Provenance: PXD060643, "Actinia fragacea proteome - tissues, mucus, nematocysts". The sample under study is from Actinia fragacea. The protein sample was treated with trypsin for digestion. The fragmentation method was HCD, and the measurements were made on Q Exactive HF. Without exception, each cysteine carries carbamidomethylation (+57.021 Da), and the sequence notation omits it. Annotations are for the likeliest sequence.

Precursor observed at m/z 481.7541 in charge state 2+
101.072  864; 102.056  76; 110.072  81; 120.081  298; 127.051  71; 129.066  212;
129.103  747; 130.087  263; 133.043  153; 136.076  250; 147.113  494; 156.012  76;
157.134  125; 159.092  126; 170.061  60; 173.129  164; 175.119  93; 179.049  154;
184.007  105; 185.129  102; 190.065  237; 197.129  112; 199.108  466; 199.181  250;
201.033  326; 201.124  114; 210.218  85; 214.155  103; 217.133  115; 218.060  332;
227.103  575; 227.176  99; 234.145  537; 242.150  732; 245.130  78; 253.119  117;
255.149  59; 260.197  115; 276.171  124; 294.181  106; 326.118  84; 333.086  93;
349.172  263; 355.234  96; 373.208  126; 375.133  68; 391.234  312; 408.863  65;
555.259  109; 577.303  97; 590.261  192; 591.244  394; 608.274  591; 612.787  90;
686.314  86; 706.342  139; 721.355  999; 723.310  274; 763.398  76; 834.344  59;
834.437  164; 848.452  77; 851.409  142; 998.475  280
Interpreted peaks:
  147.113 y1 +K
  234.145 y2 +S
  349.172 y3 +D
  608.274 y5 +QM
  721.355 y6 +L
  834.437 y7 +I
  129.066 b2 +GA
  242.150 b3 +I
  355.234 b4 +L
  129.103 y1-18
  130.087 y1-17
  590.261 y5-18
  591.244 y5-17
  101.072 a2
  214.155 a3
  157.134 int(AI-28)
  185.129 int(AI)
  199.181 int(IL-28)
  227.176 int(IL)
  375.133 int(QMD)
Candidate: GAILQMDSK (99%)
Theoretical neutral mass: 961.4903 Da; Bond coverage: 6 of 8; Protein match: CD109 antigen (LOC116299474, A0A6P8I7L3); Position in protein: 491-499; Measured neutral mass: 961.494 Da; Residues whose order the peaks leave open: G1-A2, Q5-M6
Likely interfering peptide: GCPEFKDGCPFK/3 at m/z 481.21, with b2 218.060, y2 294.181, y3 391.234, y6 723.310, b7 834.344, y7 851.409, y8 998.475